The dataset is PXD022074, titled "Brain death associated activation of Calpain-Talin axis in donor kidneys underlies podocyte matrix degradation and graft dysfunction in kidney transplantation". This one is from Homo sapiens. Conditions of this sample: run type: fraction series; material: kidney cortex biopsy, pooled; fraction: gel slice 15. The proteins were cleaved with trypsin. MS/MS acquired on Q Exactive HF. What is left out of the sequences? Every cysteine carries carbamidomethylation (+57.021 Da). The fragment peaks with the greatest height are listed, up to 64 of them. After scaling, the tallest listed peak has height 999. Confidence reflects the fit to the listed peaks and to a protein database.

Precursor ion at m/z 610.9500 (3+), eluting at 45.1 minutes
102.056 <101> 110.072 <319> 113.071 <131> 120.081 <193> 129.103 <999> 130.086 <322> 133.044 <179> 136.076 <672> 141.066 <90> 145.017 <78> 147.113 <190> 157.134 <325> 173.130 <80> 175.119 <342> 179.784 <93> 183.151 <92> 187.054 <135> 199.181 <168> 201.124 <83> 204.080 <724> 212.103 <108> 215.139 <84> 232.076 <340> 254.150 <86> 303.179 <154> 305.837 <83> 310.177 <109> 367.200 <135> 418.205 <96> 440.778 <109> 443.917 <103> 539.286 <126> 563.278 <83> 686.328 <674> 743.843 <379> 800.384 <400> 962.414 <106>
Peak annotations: y1 +K (147.113); y2 +Y (310.177); y3 +G (367.200); y5 +AT (539.286); y12(2+) (686.328); y13(2+) +D (743.843); y14(2+) +L (800.384); b2 +CA (232.076); y1-18 (129.103); y1-17 (130.086); a1 (133.044); a2 (204.080); E immonium (102.056); F immonium (120.081); Y immonium (136.076)
Ranked matches:
  CALDFRDGEEVATGYK (90%)
PTMs: only the fixed ones
Formula: C78H119N21O28S
Monoisotopic mass: 1829.8254 Da
Bond coverage: 7 of 15
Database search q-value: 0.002
Species: Homo sapiens
Order not shown by the fragments: C1-A2, F5-V11, A12-T13